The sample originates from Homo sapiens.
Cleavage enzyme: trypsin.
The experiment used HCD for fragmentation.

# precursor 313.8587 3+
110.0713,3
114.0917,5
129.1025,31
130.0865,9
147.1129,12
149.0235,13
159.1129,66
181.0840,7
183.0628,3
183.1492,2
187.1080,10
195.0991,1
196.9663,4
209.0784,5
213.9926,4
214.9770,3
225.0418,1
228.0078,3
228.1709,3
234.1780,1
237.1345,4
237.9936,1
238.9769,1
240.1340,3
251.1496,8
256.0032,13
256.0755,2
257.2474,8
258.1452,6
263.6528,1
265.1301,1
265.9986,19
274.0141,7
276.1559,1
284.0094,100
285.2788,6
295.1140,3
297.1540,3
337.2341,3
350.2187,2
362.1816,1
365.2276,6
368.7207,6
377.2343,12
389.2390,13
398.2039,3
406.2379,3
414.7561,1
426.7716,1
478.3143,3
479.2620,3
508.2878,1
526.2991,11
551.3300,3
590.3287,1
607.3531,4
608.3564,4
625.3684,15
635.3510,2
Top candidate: SVKVHLEK
How sure: 0.99
Could also be: none in contention
Precursor mass error: -0.7 ppm
Matched intensity: 46%
Backbone bonds with an ion: 7 of 7
Protein: Neurofilament medium polypeptide (NEFM, P07197)
Peak identities:
ion	m/z
y1	147.11
y2	276.16
y3	389.24
y4	526.30
y4++	263.65
y5	625.37
y6++	377.23
y7++	426.77
b2	187.11
b5	551.33
y1-H2O	129.10
y1-NH3	130.09
y2-H2O	258.15
y4-H2O	508.29
y5-H2O	607.35
y6-NH3++	368.72
a2	159.11
int. VHL	350.22
int. KVH	365.23
int. KVHL	478.31
int. VHLE	479.26
Imm-H	110.07